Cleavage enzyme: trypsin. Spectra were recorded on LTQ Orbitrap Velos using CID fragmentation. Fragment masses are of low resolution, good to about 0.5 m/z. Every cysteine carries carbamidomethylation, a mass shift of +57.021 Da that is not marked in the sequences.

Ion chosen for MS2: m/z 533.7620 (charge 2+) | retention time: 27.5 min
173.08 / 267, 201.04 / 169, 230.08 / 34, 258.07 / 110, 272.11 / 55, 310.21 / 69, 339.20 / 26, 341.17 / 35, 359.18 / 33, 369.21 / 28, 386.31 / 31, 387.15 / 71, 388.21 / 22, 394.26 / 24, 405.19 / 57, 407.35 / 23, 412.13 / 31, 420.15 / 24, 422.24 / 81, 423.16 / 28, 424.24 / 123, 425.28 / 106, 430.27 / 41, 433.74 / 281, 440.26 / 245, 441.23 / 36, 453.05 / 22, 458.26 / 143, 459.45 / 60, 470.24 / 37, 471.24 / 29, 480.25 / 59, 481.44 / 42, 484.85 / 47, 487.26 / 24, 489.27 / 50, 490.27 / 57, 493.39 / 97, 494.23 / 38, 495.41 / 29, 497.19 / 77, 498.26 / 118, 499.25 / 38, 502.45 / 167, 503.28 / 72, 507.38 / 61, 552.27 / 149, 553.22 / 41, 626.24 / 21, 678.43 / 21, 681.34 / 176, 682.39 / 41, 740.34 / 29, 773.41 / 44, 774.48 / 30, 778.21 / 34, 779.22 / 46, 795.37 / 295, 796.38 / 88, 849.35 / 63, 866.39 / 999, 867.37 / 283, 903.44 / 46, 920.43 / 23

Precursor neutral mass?
Taking the proton mass 1.00728 off the m/z and then multiplying by 2 gives 1065.509 Da.

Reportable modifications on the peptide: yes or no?
No, there is none to report.

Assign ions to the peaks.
{"173.08": "a(2)", "201.04": "b(2)", "272.11": "b(3)", "310.21": "y(2)", "341.17": "y(5)++", "369.21": "b(4)-NH3", "386.31": "b(4)", "424.24": "y(3)", "433.74": "y(7)++", "487.26": "a(5)", "490.27": "y(8)++", "497.19": "b(5)-H2O", "498.26": "b(5)-NH3", "499.25": "b(5)-NH3 13C", "552.27": "y(4)", "553.22": "y(4) 13C", "626.24": "b(6)-NH3", "681.34": "y(5)", "682.39": "y(5) 13C", "740.34": "b(7)-NH3", "795.37": "y(6)", "796.38": "y(6) 13C", "849.35": "y(7)-NH3", "866.39": "y(7)", "867.37": "y(7) 13C", "903.44": "b(8)-NH3", "920.43": "b(8)"}

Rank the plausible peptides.
SIANEQNYK
Confidence: high

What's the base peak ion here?
m/z 866.39 is due to y(7), that is, the last 7 residues (ANEQNYK), charge 1+.

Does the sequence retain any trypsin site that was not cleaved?
Zero.